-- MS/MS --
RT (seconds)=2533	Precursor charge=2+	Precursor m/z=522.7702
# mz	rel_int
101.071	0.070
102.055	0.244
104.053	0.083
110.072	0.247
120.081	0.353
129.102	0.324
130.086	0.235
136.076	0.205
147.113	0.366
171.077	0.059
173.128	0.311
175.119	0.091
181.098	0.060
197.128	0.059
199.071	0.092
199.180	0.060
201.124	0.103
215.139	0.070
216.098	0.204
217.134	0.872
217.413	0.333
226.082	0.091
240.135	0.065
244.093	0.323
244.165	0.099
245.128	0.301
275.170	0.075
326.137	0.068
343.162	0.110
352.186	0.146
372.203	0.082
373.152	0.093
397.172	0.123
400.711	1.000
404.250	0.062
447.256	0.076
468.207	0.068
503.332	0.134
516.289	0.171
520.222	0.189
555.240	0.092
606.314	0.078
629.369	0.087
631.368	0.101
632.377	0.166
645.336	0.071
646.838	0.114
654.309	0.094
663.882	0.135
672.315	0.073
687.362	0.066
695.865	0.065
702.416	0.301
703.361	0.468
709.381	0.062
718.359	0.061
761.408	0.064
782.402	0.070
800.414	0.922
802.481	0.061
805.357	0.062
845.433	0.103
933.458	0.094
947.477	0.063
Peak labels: 120.08 -> imm F | 129.10 -> y1-18 | 130.09 -> y1-17 | 147.11 -> y1 | 217.13 -> a2 | 245.13 -> b2 | 352.19 -> y7^2 | 397.17 -> int(PPSD) | 400.71 -> y8^2 | 404.25 -> y4 | 468.21 -> int(PPSDA) | 555.24 -> int(PPSDAS) | 606.31 -> y6 | 703.36 -> y7 | 782.40 -> y8-18 | 800.41 -> y8 | 947.48 -> y9
Proposed sequence: PFPPSDASVK (0.99)
Monoisotopic mass: 1043.5288 Da
Mass error: -2.8 ppm
Bond coverage: 6 of 9
Source protein: Ankyrin-2 (Ank2, Q8C8R3)
Position in protein: 2340-2349
Protein's organism: Mus musculus
Precursor neutral mass: 1043.526 Da
Order not fixed by the main ion series: S5-D6, A7-V9

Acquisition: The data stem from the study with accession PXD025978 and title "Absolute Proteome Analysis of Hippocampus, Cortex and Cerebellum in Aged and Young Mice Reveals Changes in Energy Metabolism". Biological source: Mus musculus. The sample: strain: C57BL/10J; extract: SDS lysate, MED FASP LysC and trypsin digest. The proteins had been digested by trypsin. Acquisition: HCD on Q Exactive HF.